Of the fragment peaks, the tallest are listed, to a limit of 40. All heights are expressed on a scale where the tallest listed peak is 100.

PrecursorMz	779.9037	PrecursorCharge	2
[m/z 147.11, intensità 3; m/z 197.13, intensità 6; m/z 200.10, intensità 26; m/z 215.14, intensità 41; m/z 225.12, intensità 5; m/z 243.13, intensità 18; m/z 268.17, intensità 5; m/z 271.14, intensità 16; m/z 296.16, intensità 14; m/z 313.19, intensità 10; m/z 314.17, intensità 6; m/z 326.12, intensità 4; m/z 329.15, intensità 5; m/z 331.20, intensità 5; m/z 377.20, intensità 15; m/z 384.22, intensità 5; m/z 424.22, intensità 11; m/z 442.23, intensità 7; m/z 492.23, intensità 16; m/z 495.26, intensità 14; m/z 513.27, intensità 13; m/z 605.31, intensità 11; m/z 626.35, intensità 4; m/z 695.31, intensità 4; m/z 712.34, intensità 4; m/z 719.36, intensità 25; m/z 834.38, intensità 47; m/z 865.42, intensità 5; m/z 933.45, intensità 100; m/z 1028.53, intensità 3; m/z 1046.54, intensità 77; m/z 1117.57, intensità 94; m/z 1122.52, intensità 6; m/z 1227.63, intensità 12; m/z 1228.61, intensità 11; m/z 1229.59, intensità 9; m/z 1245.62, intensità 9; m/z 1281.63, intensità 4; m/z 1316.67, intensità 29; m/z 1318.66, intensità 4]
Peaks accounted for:
- 147.11: y1
- 377.20: y3
- 492.23: y4
- 605.31: y5
- 719.36: y6
- 834.38: y7
- 933.45: y8
- 1046.54: y9
- 1117.57: y10
- 1245.62: y11
- 1316.67: y12
- 243.13: b2
- 314.17: b3
- 442.23: b4
- 513.27: b5
- 626.35: b6
- 1028.53: y9-H2O
- 1227.63: y11-H2O
- 1228.61: y11-NH3
- 225.12: b2-H2O
- 296.16: b3-H2O
- 424.22: b4-H2O
- 495.26: b5-H2O
- 215.14: a2
- 200.10: int. AQ
- 271.14: int. AQA
- 313.19: int. IAQ
- 329.15: int. VDN
- 384.22: int. IAQA
Suggested sequence: EIAQAIVDNLDTEK, 0.99
Mods: none; Formula: C66H111N17O26; Theoretical neutral mass: 1557.7886 Da; Mass error: +2.7 ppm; Observed mass: 1557.793 Da; Order not shown by the fragments: E1-I2, T12-E13

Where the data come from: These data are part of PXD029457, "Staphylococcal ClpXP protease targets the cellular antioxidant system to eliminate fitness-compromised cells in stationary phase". Sample from Staphylococcus aureus. Peptides were generated by digestion with trypsin. Acquisition was done on Orbitrap Fusion Lumos.